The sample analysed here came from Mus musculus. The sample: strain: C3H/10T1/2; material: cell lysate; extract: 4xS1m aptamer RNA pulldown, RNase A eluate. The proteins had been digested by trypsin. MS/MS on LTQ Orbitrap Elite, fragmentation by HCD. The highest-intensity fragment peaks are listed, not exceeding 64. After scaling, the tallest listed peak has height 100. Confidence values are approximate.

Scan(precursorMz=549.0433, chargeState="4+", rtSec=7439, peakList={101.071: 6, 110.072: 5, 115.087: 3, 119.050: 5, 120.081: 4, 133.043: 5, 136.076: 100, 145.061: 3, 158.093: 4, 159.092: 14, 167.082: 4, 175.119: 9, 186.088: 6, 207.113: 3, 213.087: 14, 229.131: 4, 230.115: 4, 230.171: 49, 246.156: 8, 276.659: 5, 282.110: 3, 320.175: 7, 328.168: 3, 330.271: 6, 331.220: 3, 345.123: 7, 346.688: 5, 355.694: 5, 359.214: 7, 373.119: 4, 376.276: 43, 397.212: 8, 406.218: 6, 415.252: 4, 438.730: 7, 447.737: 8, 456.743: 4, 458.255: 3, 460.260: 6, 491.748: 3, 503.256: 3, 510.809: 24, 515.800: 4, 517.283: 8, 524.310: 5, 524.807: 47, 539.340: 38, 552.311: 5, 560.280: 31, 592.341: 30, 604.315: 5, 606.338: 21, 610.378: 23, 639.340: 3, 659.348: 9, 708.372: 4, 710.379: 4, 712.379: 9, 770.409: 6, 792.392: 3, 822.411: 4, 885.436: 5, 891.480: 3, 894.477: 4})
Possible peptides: {"(tmt)-ETGSSK(tmt)YPN(deam)C(cam)AYK(tmt)": "99%"}
Molecular formula: C88[13C]12H156N19[15N]3O30S; Precursor mass error: +2.2 ppm; Explained intensity: 58%; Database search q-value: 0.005; Protein: Ribonuclease pancreatic (RNASE1, P61823); Location: 112-124; Organism: Bos taurus; Observed mass: 2192.144 Da
Labelled peaks:
immonium C(cam)	133.04
immonium Y	136.08
GS internal	145.06
PN(deam) internal	213.09
intact tag	230.17
a1+	331.22
b1+	359.21
PN(deam)C(cam) internal	373.12
y1+	376.28
b2+	460.26
y6++	491.75
b6-H2O++	515.80
b3+	517.28
b6++	524.81
y2+	539.34
b4+	604.32
b7++	606.34
y3+	610.38
b9++	712.38
y4+	770.41
b10++	792.39
y5+	885.44